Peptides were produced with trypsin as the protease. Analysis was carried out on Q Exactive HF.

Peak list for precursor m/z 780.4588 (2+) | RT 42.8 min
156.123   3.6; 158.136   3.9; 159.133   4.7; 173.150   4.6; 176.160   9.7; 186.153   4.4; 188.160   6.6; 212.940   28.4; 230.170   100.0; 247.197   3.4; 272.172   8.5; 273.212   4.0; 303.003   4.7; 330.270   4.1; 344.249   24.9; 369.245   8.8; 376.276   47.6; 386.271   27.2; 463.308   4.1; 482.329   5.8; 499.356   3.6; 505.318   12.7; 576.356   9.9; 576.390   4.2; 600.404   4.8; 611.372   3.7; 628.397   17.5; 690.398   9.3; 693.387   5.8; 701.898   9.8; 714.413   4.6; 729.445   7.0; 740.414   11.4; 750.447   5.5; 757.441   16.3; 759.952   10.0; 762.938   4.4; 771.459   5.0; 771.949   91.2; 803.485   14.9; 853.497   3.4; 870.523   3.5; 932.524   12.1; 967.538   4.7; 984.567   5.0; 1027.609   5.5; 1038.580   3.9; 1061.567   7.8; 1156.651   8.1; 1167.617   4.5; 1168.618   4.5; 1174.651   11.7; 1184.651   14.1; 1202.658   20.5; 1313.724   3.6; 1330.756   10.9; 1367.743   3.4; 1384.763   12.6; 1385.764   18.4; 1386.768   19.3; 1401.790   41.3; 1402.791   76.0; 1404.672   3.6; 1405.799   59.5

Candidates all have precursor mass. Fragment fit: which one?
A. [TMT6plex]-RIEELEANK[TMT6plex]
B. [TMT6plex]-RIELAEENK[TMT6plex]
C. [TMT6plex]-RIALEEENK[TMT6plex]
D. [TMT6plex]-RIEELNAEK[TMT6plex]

Answer: D

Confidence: almost certain, 99%
Fragment assignments:
y1: 376.276
y2: 505.318
y3: 576.356
y4: 690.398
y5: 803.485
y6: 932.524
y7: 1061.567
y8: 1174.651
b1: 386.271
b2: 499.356
b3: 628.397
b4: 757.441
b5: 870.523
b6: 984.567
b8: 1184.651
y8-H2O: 1156.651
b2-NH3: 482.329
b3-NH3: 611.372
b4-NH3: 740.414
b5-NH3: 853.497
b6-NH3: 967.538
b7-NH3: 1038.580
b8-NH3: 1167.617
a3: 600.404
a4: 729.445
prec-H2O 2+: 771.459
prec-NH3 2+: 771.949
intact tag: 230.170
b8-NH3 M+1: 1168.618